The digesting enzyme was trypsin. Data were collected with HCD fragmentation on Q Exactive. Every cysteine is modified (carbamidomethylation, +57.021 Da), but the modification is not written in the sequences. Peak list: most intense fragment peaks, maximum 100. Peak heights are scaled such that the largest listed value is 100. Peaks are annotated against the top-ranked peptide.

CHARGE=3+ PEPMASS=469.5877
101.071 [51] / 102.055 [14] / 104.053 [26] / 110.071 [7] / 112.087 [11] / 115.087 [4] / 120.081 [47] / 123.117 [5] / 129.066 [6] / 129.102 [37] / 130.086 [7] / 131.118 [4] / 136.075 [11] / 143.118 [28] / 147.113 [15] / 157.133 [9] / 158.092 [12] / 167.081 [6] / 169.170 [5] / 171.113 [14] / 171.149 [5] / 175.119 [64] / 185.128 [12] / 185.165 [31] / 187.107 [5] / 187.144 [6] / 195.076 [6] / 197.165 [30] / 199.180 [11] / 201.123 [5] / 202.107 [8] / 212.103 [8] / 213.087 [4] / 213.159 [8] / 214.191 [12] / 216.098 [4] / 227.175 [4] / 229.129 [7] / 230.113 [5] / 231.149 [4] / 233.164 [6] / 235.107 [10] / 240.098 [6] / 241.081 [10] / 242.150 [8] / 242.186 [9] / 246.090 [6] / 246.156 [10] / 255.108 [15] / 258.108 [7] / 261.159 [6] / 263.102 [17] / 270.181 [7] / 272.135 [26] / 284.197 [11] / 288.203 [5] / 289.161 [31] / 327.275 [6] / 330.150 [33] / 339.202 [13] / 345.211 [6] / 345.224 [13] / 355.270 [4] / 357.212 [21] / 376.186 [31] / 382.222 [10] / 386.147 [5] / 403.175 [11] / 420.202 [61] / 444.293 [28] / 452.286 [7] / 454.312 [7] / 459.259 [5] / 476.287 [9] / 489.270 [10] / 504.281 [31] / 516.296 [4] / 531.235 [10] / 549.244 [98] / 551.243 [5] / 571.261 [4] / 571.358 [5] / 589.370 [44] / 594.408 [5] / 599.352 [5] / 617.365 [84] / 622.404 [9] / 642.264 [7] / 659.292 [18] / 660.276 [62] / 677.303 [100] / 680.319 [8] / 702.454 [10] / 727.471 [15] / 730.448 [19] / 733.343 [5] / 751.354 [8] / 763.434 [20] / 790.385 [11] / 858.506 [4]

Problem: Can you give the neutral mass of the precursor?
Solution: 1405.741 Da, the result of (m/z minus 1.00728) times 3.

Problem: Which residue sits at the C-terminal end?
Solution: It is arginine (R).

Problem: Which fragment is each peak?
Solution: 175.119 [y1 +R]; 289.161 [y2 +N]; 420.202 [y3 +M]; 549.244 [y4 +E]; 677.303 [y5 +Q]; 790.385 [y6 +I]; 242.186 [b2 +KL]; 357.212 [b3 +D]; 504.281 [b4 +F]; 617.365 [b5 +L]; 730.448 [b6 +I]; 858.506 [b7 +Q]; 158.092 [y1-17]; 272.135 [y2-17]; 403.175 [y3-17]; 531.235 [y4-18]; 659.292 [y5-18]; 660.276 [y5-17]; 330.150 [y5-18^2]; 339.202 [b3-18]; 599.352 [b5-18]; 214.191 [a2]; 476.287 [a4]; 589.370 [a5]; 702.454 [a6]; 199.180 [int(LI-28)]; 227.175 [int(LI)]; 230.113 [int(QE-28)]; 233.164 [int(FL-28)]; 235.107 [int(DF-28)]; 240.098 [int(QE-18)]; 242.150 [int(IQ)]; 246.090 [int(MN)]; 258.108 [int(QE)]; 261.159 [int(FL)]; 263.102 [int(DF)]; 376.186 [int(LDF)]; 489.270 [int(LDFL)]; 101.071 [Imm-Q]; 102.055 [Imm-E]; 104.053 [Imm-M]; 112.087 [Imm-R-17]; 120.081 [Imm-F]

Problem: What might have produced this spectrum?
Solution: KLDFLIQEMNR - 85%; or KLDFLLQEMNR - 5%; or KLDFILQEMNR - 5%
The I/L forms fit the peaks equally well.

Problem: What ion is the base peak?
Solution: Peak at m/z 677.303, assigned y5: the last 5 residues (QEMNR), charge 1+.

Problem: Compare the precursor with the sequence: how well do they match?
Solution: m/z calculated: 469.5869. Resulting error: +1.8 ppm.

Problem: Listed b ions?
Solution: b2, b3, b4, b5, b6 and b7.

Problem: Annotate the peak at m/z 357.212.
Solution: m/z 357.212 corresponds to b3, i.e. the first 3 residues (KLD), charge 1+.